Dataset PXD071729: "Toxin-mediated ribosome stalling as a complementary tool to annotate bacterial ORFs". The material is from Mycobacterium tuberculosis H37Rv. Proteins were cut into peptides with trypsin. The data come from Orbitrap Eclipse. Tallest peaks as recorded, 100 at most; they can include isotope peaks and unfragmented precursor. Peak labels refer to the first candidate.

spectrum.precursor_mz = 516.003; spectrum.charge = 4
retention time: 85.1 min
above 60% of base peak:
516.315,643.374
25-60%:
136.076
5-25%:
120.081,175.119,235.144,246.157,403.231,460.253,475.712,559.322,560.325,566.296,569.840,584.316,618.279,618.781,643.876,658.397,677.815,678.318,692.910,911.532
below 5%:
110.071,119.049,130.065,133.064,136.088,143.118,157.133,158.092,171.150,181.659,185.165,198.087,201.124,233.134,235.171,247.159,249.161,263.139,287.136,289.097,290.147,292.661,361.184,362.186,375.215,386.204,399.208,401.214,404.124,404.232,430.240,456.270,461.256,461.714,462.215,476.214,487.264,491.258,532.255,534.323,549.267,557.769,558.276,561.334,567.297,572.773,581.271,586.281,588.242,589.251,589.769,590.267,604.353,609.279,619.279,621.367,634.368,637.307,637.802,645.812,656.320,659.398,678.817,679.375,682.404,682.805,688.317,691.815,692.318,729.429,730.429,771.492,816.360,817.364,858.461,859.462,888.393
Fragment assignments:
y1 +R: 175.119
y2 +D: 290.147
y3 +L: 403.231
y4 +Y: 566.296
y5 +L: 679.375
b8^2: 475.712
b9^2 +L: 532.255
b10^2 +D: 589.769
b11^2 +G: 618.279
b12^2 +F: 691.815
y1-17: 158.092
y3-17: 386.204
y4-17: 549.267
b11-18^2: 609.279
b12-18^2: 682.805
a2: 233.134
Imm-H: 110.071
Imm-F: 120.081
Imm-Y: 136.076
y3 isotope: 404.232
b8^2 isotope: 476.214
y4 isotope: 567.297
b10^2 isotope: 590.267
b11^2 isotope: 618.781
b11^2 2nd isotope: 619.279
b12^2 isotope: 692.318
Proposed peptides:
- M(ox)LQHETGHLDGFLYLDR, 0.99
PTMs: oxidation on M1; Calculated mass: 2059.9786 Da; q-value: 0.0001; Protein match: Peptide deformylase (def, P9WIJ3); Organism: Mycobacterium tuberculosis; Precursor neutral mass: 2059.983 Da; Order not fixed by the main ion series: M1-H8
Probably co-isolated: ALDC(cam)GAVEAVVVDAR (3+), giving y2 246.157, y3 361.184, y4 460.253, y5 559.322, b6 588.242, y7 729.429, b8 816.360